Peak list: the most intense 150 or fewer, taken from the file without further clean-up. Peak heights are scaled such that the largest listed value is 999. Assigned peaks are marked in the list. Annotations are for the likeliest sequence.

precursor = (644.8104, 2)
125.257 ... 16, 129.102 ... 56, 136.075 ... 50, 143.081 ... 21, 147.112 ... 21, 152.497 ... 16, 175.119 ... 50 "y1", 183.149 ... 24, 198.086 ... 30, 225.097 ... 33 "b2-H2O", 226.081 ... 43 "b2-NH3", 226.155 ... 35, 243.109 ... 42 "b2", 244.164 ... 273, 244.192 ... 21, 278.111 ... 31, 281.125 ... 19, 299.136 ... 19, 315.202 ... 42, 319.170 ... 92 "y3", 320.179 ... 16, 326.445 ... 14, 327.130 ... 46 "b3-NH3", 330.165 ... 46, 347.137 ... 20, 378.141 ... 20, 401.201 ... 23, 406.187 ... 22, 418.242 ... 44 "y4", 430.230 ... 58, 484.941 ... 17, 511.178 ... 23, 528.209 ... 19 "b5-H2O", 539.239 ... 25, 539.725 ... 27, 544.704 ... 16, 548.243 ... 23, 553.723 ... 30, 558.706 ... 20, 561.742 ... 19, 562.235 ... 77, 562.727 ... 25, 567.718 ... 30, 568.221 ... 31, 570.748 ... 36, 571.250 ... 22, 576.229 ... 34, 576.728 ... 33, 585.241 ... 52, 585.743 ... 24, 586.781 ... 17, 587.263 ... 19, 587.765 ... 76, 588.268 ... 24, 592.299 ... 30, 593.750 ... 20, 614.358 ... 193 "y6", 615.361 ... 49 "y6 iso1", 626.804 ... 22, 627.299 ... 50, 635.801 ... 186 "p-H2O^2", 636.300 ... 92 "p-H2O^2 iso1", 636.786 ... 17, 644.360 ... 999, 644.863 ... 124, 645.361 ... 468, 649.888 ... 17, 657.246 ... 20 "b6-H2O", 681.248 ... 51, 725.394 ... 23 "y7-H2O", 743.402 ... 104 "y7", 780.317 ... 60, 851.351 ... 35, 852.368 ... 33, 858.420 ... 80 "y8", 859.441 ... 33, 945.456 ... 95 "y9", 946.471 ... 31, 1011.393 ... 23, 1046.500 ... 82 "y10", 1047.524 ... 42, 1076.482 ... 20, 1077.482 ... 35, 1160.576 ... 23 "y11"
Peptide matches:
* QNTSDEPVVGSR [very strong, 99%]
Elemental formula: C51H85N17O22; Calculated mass: 1287.6055 Da; Error: +0.6 ppm; Matched intensity: 26%; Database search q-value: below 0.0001; From protein: PH domain-containing protein (tbc-2, Q23419); Position in protein: 260-271; Protein's organism: Caenorhabditis elegans; Precursor neutral mass: 1287.606 Da; Order not fixed by the main ion series: P7-V8, G10-S11

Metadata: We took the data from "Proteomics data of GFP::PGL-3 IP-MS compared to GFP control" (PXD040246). The specimen is from Caenorhabditis elegans. Peptides were produced with trypsin as the protease. Precursors were fragmented using HCD; instrument: Orbitrap Exploris 480.